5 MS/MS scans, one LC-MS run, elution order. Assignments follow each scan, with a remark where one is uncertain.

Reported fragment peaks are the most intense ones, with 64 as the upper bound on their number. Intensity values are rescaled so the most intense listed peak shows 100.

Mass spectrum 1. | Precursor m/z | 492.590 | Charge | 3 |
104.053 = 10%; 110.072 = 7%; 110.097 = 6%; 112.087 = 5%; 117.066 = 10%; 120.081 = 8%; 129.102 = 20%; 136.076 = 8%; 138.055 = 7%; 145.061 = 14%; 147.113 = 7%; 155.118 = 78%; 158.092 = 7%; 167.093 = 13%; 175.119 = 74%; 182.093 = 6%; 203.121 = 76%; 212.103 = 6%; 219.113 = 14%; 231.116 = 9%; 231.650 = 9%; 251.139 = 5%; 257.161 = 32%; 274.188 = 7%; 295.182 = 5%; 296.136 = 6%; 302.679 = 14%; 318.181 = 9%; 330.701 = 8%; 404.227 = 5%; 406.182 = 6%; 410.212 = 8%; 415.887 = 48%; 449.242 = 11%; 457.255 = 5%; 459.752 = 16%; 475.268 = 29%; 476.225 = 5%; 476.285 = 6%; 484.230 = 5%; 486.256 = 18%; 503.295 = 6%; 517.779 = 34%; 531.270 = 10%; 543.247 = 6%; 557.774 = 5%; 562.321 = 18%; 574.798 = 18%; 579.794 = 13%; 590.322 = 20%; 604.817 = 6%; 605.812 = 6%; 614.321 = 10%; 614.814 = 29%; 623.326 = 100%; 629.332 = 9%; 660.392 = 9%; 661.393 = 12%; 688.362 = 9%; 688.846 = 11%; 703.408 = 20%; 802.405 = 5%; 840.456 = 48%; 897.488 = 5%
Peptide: VMPNHH(+57.02)LSQTVR
Estimated confidence: low, 60%
Lower-ranked matches: VMPNH(+57.02)HLSQTVR [very low, 15%]
Neutral mass: 1474.748 Da
What each peak is for the leading candidate:
175.119 → y1
274.188 → y2
503.295 → y4
590.322 → y5
703.408 → y6
897.488 → y7
517.779 → y8++
574.798 → y9++
623.326 → y10++
415.887 → y10+++
688.846 → y11++
231.116 → b2
158.092 → y1-NH3
257.161 → y2-NH3
614.321 → y10-H2O++
614.814 → y10-NH3++
203.121 → a2
212.103 → int PN
104.053 → immonium M
110.072 → immonium H
112.087 → immonium R-NH3

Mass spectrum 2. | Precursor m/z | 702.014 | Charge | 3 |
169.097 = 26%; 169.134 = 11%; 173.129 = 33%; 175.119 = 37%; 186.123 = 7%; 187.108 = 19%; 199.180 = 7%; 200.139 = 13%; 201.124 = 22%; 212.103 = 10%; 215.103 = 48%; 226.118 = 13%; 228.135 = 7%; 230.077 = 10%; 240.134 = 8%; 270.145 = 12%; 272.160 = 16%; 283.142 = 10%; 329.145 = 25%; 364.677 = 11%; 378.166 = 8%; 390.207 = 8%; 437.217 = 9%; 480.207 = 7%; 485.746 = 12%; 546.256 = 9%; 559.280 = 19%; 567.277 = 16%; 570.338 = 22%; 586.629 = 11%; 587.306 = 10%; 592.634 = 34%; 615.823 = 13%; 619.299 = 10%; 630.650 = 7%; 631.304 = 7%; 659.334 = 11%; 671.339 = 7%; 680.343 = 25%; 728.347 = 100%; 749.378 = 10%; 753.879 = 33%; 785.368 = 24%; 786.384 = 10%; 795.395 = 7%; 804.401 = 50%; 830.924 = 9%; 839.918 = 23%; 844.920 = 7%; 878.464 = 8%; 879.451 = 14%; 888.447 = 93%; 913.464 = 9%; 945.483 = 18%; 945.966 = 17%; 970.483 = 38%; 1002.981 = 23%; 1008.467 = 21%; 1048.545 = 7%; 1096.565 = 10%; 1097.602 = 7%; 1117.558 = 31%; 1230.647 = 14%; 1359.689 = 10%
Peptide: VDNPATFELFGK(+57.02)PGHFDR
Estimated confidence: moderate, 75%
Neutral mass: 2103.020 Da
What each peak is:
175.119 → y1
437.217 → y3
728.347 → y6
364.677 → y6++
913.464 → y7
970.483 → y8
485.746 → y8++
1117.558 → y9
559.280 → y9++
1230.647 → y10
615.823 → y10++
1359.689 → y11
680.343 → y11++
753.879 → y12++
804.401 → y13++
839.918 → y14++
888.447 → y15++
592.634 → y15+++
630.650 → y16+++
1002.981 → y17++
215.103 → b2
329.145 → b3
671.339 → y11-H2O++
795.395 → y13-H2O++
830.924 → y14-H2O++
879.451 → y15-H2O++
480.207 → b5-NH3
187.108 → a2
169.097 → int PA
212.103 → int NP
230.077 → int DN
270.145 → int PAT
283.142 → int NPA
378.166 → int TFE
546.256 → int PATFE

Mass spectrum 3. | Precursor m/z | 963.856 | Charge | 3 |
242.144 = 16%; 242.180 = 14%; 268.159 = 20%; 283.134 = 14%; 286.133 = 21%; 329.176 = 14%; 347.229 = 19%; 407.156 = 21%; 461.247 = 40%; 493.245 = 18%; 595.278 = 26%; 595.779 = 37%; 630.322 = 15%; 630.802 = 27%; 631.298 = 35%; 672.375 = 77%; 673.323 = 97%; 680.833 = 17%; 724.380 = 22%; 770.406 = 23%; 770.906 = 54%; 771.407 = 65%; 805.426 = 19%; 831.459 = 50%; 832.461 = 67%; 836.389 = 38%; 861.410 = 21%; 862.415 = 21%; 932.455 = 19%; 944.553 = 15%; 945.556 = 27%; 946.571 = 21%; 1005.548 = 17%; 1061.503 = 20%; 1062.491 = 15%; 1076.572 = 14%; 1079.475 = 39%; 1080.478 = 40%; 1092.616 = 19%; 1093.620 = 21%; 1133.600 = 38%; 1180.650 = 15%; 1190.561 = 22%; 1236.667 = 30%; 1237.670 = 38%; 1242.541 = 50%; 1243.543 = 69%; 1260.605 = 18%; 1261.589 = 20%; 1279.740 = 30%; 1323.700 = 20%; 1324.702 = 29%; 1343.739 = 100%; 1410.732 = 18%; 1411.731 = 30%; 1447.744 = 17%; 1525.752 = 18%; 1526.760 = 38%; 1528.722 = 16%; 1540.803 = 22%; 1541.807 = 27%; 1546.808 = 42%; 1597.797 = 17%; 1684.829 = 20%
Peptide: VLNGLK(+58.01)ETYNSLGVPIGATVQAIQAM(+15.99)K
Estimated confidence: very low, 30%
Neutral mass: 2888.546 Da
What each peak is:
493.245 → y4
805.426 → y7
1005.548 → y9
1133.600 → y11
1343.739 → y13
672.375 → y13++
1076.572 → b9
1447.744 → b13
724.380 → b13++
1546.808 → b14
1279.740 → y13-CH4SO
1260.605 → b11-NH3
630.322 → b11-H2O++
630.802 → b11-NH3++
631.298 → b11-NH3++ iso1

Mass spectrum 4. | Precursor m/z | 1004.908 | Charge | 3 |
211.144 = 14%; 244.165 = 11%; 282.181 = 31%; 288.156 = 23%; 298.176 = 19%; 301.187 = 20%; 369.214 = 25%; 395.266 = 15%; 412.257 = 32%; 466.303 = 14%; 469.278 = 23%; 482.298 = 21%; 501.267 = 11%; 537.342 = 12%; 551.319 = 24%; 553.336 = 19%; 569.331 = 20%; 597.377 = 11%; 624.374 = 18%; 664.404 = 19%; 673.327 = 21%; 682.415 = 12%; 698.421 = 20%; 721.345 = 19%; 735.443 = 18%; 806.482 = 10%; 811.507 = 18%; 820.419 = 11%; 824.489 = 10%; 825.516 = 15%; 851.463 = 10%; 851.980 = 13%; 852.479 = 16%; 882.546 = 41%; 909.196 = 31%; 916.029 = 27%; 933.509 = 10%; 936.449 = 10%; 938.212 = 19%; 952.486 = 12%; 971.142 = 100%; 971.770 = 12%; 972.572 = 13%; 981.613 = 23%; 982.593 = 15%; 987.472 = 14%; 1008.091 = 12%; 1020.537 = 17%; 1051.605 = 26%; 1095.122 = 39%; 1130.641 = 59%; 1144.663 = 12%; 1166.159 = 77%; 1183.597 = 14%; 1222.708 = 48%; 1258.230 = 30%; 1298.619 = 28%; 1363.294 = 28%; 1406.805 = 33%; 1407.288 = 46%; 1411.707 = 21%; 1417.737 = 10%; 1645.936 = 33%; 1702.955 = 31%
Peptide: none found
Neutral mass: 3011.702 Da

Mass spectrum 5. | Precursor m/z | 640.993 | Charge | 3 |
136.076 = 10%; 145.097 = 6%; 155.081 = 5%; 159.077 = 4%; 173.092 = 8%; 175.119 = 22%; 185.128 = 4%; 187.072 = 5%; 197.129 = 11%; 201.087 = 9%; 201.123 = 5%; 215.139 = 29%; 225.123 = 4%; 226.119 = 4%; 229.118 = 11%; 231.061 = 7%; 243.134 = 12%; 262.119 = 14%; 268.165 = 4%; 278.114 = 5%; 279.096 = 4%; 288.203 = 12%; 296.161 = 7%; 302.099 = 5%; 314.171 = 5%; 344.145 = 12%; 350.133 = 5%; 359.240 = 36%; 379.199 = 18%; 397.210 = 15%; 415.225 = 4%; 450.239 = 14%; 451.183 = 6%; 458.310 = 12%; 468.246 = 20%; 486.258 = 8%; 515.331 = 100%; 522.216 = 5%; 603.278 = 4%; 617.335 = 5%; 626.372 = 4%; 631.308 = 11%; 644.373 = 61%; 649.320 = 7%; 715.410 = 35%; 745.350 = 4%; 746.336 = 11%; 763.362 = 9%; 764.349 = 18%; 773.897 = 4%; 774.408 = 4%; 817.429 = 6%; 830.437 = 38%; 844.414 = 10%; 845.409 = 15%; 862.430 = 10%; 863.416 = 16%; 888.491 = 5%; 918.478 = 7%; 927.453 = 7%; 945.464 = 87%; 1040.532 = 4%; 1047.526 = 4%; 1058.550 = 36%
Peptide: EIATAYNVLDDAEGVALR picked at isotope +1
Estimated confidence: moderate, 75%
Lower-ranked matches: EIATAYN(+0.98)VLDDAEGVALR [very low, 10%]
Neutral mass: 1919.957 Da (M+1 peak)
What each peak is for the leading candidate:
175.119 → y1
288.203 → y2
359.240 → y3
458.310 → y4
515.331 → y5
644.373 → y6
715.410 → y7
830.437 → y8
945.464 → y9
1058.550 → y10
243.134 → b2
314.171 → b3
486.258 → b5
649.320 → b6
763.362 → b7
862.430 → b8
927.453 → y9-H2O
1040.532 → y10-H2O
225.123 → b2-H2O
296.161 → b3-H2O
397.210 → b4-H2O
468.246 → b5-H2O
631.308 → b6-H2O
745.350 → b7-H2O
746.336 → b7-NH3
844.414 → b8-H2O
845.409 → b8-NH3
215.139 → a2
145.097 → int AT-CO
155.081 → int AT-H2O
159.077 → int DA-CO
173.092 → int AT
185.128 → int IA
187.072 → int DA
201.087 → int AE
201.123 → int LD-CO
229.118 → int LD
231.061 → int DD
278.114 → int YN
302.099 → int DDA
344.145 → int LDD
136.076 → immonium Y

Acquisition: Sample details: organism: Synechococcus; treatment: cyanophage infection. Cleavage enzyme: trypsin. Fragmentation by HCD; spectra measured on Q Exactive.